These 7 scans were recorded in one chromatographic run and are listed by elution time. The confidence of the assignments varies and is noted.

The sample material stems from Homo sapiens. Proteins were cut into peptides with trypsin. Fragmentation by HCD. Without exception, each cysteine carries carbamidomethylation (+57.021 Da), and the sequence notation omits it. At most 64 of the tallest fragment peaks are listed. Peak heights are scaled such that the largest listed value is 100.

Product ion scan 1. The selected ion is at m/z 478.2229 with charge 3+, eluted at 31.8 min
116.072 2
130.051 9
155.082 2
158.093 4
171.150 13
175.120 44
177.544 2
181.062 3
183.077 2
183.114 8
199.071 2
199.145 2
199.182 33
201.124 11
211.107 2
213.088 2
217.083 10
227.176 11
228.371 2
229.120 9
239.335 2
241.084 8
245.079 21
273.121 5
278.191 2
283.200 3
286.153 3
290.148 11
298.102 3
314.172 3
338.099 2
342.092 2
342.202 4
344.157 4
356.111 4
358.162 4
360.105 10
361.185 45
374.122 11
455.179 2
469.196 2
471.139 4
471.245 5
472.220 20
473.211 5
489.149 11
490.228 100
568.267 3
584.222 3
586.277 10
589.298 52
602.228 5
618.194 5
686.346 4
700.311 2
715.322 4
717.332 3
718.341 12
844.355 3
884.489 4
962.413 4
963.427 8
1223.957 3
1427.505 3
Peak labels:
* 175.120 = y1 +R
* 290.148 = y2 +D
* 361.185 = y3 +A
* 490.228 = y4 +E
* 589.298 = y5 +V
* 718.341 = y6 +E
* 962.413 = y8 +DE
* 227.176 = b2 +II
* 342.202 = b3 +D
* 471.245 = b4 +E
* 586.277 = b5 +D
* 715.322 = b6 +E
* 844.355 = b7 +E
* 158.093 = y1-NH3
* 273.121 = y2-NH3
* 344.157 = y3-NH3
* 568.267 = b5-H2O
* 199.182 = a2
* 472.220 = p-H2O+++
* 201.124 = int(ID-CO)
* 217.083 = int(DE-CO)
* 229.120 = int(ID)
* 245.079 = int(DE)
* 356.111 = int(EDE-H2O)
* 358.162 = int(IDE)
* 360.105 = int(DED)
* 374.122 = int(EDE)
* 489.149 = int(DEDE)
Suggested sequence: IIDEDEEVEADR, near certain
Chemical formula: C58H93N15O27 | Calculated mass: 1431.6365 Da | Matched intensity: 78% | Protein's organism: Homo sapiens

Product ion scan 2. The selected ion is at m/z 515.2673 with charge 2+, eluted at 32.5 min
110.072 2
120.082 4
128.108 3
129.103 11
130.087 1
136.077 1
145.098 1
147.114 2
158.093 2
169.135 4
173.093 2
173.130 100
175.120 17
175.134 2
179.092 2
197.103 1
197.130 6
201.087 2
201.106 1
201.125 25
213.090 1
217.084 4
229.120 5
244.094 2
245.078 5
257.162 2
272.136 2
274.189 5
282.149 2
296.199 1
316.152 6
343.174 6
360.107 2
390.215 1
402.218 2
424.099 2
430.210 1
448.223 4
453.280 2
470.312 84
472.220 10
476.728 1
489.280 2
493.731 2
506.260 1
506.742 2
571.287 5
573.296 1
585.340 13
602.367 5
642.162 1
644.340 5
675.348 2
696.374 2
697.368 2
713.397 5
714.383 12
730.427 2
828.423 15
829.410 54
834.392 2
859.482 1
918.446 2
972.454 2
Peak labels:
* 175.120 = y1 +R
* 274.189 = y2 +V
* 470.312 = y4 +PV
* 585.340 = y5 +D
* 714.383 = y6 +Q[+0.9840]
* 829.410 = y7 +D
* 201.125 = b2 +SL
* 316.152 = b3 +D
* 158.093 = y1-NH3
* 257.162 = y2-NH3
* 696.374 = y6-H2O
* 173.130 = a2
* 506.260 = p-H2O++
* 169.135 = int(PV-CO)
* 197.130 = int(PV)
* 213.090 = int(DP)
* 217.084 = int(DQ[+0.9840]-CO)
* 229.120 = int(LD)
* 245.078 = int(DQ[+0.9840])
* 296.199 = int(PVV)
* 360.107 = int(DQ[+0.9840]D)
Suggested sequence: SLDQ[+0.9840]DPVVR, near certain
Chemical formula: C43H72N12O17 | Calculated mass: 1028.5138 Da | Matched intensity: 73% | Protein's organism: Homo sapiens

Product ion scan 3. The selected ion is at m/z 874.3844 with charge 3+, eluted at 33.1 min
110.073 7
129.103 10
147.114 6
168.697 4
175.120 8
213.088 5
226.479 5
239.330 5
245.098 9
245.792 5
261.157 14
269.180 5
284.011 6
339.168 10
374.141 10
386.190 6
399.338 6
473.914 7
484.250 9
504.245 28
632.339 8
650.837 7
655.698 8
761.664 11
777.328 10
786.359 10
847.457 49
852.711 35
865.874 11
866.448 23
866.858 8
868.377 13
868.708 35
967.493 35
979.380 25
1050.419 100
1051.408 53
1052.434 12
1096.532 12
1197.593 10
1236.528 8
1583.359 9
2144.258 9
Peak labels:
* 147.114 = y1 +K
* 261.157 = y2 +N
* 504.245 = y4 +NE
* 632.339 = y5 +K
* 866.448 = y7 +SF
* 967.493 = y8 +T
* 484.250 = y8++
* 1096.532 = y9 +E
* 1197.593 = y10 +T
* 129.103 = y1-H2O
* 339.168 = b3-NH3
* 777.328 = b7-NH3
* 979.380 = b9-NH3
* 1050.419 = b10-NH3
* 868.377 = p-H2O+++
* 868.708 = p-NH3+++
* 110.073 = imm(H)
Suggested sequence: QNLEGDHSDAPMETETSFKNENK, very likely
Chemical formula: C107H165N31O44S | Calculated mass: 2620.1347 Da | Matched intensity: 53% | Protein's organism: Homo sapiens

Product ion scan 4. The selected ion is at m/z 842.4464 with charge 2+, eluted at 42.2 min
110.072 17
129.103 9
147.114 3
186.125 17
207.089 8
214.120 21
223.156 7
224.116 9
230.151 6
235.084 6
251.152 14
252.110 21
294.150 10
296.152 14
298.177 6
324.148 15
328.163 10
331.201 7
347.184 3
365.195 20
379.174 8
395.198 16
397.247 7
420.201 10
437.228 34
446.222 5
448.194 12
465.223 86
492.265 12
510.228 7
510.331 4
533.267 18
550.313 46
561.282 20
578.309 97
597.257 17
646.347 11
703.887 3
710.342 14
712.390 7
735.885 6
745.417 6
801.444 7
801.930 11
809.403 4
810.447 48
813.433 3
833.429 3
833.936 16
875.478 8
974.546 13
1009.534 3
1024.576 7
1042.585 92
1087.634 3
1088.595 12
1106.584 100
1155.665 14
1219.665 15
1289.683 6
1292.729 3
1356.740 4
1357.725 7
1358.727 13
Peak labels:
* 147.114 = y1 +K
* 294.150 = y2 +M[+15.9949]
* 395.198 = y3 +T
* 510.228 = y4 +D
* 597.257 = y5 +S
* 710.342 = y6 +L
* 809.403 = y7 +V
* 1009.534 = y9 +SL
* 1106.584 = y10 +P
* 1219.665 = y11 +L
* 1356.740 = y12 +H
* 735.885 = y13++ +N
* 214.120 = b2 +NV
* 328.163 = b3 +N
* 465.223 = b4 +H
* 578.309 = b5 +L
* 875.478 = b8 +PSL
* 974.546 = b9 +V
* 1087.634 = b10 +L
* 1289.683 = b12 +SD
* 129.103 = y1-H2O
* 230.151 = y2-CH4SO
* 331.201 = y3-CH4SO
* 646.347 = y6-CH4SO
* 745.417 = y7-CH4SO
* 1042.585 = y10-CH4SO
* 1155.665 = y11-CH4SO
* 1292.729 = y12-CH4SO
* 703.887 = y13-CH4SO++
* 448.194 = b4-NH3
* 561.282 = b5-NH3
* 186.125 = a2
* 437.228 = a4
* 550.313 = a5
* 810.447 = p-CH4SO++
* 833.936 = p-NH3++
* 223.156 = int(HL-CO)
* 224.116 = int(NH-CO)
* 251.152 = int(HL)
* 252.110 = int(NH)
* 298.177 = int(LPS)
* 365.195 = int(NHL)
* 397.247 = int(PSLV)
* 510.331 = int(PSLVL)
* 110.072 = imm(H)
Suggested sequence: NVNHLPSLVLSDTM[+15.9949]K, near certain
Chemical formula: C72H122N20O24S | Calculated mass: 1682.8662 Da | Matched intensity: 84% | Protein's organism: Homo sapiens

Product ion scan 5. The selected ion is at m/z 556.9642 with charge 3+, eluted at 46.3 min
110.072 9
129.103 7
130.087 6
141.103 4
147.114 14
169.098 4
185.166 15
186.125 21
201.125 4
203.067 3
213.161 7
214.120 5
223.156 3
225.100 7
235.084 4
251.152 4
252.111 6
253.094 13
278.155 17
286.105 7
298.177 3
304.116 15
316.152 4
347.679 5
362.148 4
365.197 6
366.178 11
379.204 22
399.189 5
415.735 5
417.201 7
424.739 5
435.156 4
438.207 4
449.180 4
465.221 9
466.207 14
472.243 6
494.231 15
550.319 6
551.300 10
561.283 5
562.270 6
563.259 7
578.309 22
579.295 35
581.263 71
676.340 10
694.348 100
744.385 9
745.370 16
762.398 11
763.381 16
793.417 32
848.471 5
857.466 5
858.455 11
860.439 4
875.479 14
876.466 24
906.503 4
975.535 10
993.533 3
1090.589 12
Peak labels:
* 147.114 = y1 +K
* 278.155 = y2 +M
* 379.204 = y3 +T
* 494.231 = y4 +D
* 581.263 = y5 +S
* 694.348 = y6 +L
* 347.679 = y6++
* 793.417 = y7 +V
* 906.503 = y8 +L
* 993.533 = y9 +S
* 1090.589 = y10 +P
* 214.120 = b2 +NV
* 466.207 = b4 +N[+0.9840]H
* 579.295 = b5 +L
* 676.340 = b6 +P
* 763.381 = b7 +S
* 876.466 = b8 +L
* 975.535 = b9 +V
* 129.103 = y1-H2O
* 130.087 = y1-NH3
* 563.259 = y5-H2O
* 449.180 = b4-NH3
* 561.283 = b5-H2O
* 562.270 = b5-NH3
* 745.370 = b7-H2O
* 858.455 = b8-H2O
* 186.125 = a2
* 551.300 = a5
* 848.471 = a8
* 185.166 = int(LV-CO)
* 201.125 = int(SL)
* 203.067 = int(SD)
* 213.161 = int(LV)
* 223.156 = int(HL-CO)
* 225.100 = int(N[+0.9840]H-CO)
* 251.152 = int(HL)
* 253.094 = int(N[+0.9840]H)
* 286.105 = int(SDT-H2O)
* 298.177 = int(LPS)
* 304.116 = int(SDT)
* 316.152 = int(LSD)
* 366.178 = int(N[+0.9840]HL)
* 417.201 = int(LSDT)
* 435.156 = int(SDTM)
* 110.072 = imm(H)
Suggested sequence: NVN[+0.9840]HLPSLVLSDTMK, likely; N[+0.9840]VNHLPSLVLSDTMK, long shot
The doubt is over which residue is modified.
Protein's organism: Homo sapiens

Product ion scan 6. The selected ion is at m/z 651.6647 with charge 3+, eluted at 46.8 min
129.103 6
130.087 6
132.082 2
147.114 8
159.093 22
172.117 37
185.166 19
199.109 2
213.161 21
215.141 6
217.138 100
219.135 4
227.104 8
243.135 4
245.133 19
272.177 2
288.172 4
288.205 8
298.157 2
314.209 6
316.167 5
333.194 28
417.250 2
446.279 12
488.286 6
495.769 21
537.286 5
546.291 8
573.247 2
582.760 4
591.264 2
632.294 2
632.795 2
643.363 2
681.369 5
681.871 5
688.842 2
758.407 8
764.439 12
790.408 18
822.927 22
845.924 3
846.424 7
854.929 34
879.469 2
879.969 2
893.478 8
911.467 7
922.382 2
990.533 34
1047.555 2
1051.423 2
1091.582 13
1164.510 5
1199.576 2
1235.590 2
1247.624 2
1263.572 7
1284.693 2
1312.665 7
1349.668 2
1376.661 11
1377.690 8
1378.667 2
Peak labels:
* 147.114 = y1 +K
* 333.194 = y2 +W
* 446.279 = y3 +L
* 681.369 = y11++
* 790.408 = y13++ +SM
* 854.929 = y14++ +E
* 911.467 = y15++ +I
* 245.133 = b2 +MI
* 129.103 = y1-H2O
* 130.087 = y1-NH3
* 316.167 = y2-NH3
* 758.407 = y13-CH4SO++
* 822.927 = y14-CH4SO++
* 845.924 = y14-H2O++
* 879.469 = y15-CH4SO++
* 217.138 = a2
* 185.166 = int(LV-CO)
* 213.161 = int(LV)
* 215.141 = int(IE-CO)
* 243.135 = int(IE)
* 159.093 = imm(W)
* 681.871 = y11++ 13C
* 879.969 = y15-CH4SO++ 13C
Suggested sequence: MIESMSRPSM[+15.9949]ELVLWK, very likely; MIESM[+15.9949]SRPSMELVLWK, long shot
The doubt is over which residue is modified.
Chemical formula: C85H141N21O25S3 | Calculated mass: 1951.9570 Da | Matched intensity: 58% | Protein's organism: Homo sapiens

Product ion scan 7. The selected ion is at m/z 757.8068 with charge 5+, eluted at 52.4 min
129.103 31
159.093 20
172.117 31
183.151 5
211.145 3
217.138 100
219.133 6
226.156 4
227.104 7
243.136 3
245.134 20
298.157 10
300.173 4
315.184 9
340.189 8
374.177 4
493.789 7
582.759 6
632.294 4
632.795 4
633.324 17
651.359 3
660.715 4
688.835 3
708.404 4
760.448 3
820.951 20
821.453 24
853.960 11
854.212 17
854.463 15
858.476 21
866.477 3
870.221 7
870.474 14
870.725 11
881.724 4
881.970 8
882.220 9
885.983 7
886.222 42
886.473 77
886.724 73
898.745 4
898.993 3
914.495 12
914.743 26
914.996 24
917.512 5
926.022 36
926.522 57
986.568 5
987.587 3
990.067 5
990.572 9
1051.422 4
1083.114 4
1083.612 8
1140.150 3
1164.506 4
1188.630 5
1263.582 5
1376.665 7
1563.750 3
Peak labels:
* 633.324 = y6
* 858.476 = y8 +PK
* 986.568 = y9 +K
* 493.789 = y9++
* 1188.630 = y11 +SD
* 651.359 = y12++ +L
* 820.951 = y15++ +PEL
* 926.022 = y17++ +PL
* 990.067 = y18++ +K
* 1083.114 = y19++ +W
* 245.134 = b2 +MI
* 374.177 = b3 +E
* 129.103 = y1-H2O
* 917.512 = y17-NH3++
* 217.138 = a2
* 340.189 = int(LPE)
* 159.093 = imm(W)
* 821.453 = y15++ 13C
* 926.522 = y17++ 13C
* 990.572 = y18++ 13C
* 1083.612 = y19++ 13C
Suggested sequence: MIESMSRPSM[+15.9949]ELVLWKPLPELLSDKPKPSSNTK, toss-up; MIESM[+15.9949]SRPSMELVLWKPLPELLSDKPKPSSNTK, toss-up
The doubt is over which residue is modified.
Protein's organism: Homo sapiens